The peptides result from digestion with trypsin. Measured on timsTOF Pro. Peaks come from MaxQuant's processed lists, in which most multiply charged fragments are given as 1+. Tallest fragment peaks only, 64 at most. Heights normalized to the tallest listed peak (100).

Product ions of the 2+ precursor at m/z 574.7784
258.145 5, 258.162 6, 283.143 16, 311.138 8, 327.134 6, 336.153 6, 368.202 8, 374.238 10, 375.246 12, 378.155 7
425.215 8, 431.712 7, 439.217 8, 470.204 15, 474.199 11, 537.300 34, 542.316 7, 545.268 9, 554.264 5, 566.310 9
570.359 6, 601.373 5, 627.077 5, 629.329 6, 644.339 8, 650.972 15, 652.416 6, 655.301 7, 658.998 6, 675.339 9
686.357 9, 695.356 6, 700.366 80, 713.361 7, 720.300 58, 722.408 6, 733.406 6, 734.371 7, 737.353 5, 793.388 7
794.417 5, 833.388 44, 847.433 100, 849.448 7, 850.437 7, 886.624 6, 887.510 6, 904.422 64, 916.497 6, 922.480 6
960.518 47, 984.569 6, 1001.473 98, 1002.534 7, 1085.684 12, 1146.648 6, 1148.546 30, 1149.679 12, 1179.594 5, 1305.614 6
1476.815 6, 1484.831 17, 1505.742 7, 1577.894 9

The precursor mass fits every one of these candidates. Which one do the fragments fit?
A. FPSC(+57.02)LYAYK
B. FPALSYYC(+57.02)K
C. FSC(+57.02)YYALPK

Select B (FPALSYYC(+57.02)K). How many b and y ions match? 2 for A, 5 for B and 1 for C.

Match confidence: almost certain, 99%
Peaks accounted for:
y3	470.204
y5	720.300
y6	833.388
y7	904.422
y8	1001.473
precursor	1148.546